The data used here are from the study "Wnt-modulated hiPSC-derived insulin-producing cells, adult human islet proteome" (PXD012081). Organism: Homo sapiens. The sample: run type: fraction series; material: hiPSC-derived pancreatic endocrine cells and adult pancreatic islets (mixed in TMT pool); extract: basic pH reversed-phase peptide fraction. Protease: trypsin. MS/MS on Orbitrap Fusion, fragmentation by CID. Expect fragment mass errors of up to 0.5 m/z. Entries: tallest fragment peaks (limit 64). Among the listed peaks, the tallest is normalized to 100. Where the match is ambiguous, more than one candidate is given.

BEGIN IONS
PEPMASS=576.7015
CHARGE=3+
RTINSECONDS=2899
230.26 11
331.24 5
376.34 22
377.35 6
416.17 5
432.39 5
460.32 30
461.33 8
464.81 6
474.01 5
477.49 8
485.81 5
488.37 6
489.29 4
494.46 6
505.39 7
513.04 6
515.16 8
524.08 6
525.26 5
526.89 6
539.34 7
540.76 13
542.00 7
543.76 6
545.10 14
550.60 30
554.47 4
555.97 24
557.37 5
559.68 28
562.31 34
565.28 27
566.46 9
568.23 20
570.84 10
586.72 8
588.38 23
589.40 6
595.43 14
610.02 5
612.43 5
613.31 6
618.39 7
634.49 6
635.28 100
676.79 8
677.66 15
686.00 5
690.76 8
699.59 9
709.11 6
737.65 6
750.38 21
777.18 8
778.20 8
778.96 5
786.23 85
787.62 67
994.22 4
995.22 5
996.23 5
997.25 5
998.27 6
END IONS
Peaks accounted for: 376.34 -> y1 +K[TMT6plex], 505.39 -> y2 +E, 618.39 -> y3 +L, 586.72 -> y6++ +PVK[TMT6plex], 635.28 -> y7++ +P, 699.59 -> y8++ +E, 331.24 -> b1 +[TMT6plex]-T, 460.32 -> b2 +E, 557.37 -> b3 +P, 555.97 -> b6++ +PVK[TMT6plex], 612.43 -> b7++ +L, 539.34 -> b3-H2O, 570.84 -> precursor-H2O+++, 461.33 -> b2 isotope
Best candidate: [TMT6plex]-TEPPVK[TMT6plex]LEK[TMT6plex]
How sure: high, 99%
Alternatives: none
Formula: C71[13C]12H141N14[15N]3O21
Calculated mass: 1727.0802 Da
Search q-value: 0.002
Observed mass: 1727.083 Da
Residues whose order the peaks leave open: P4-K6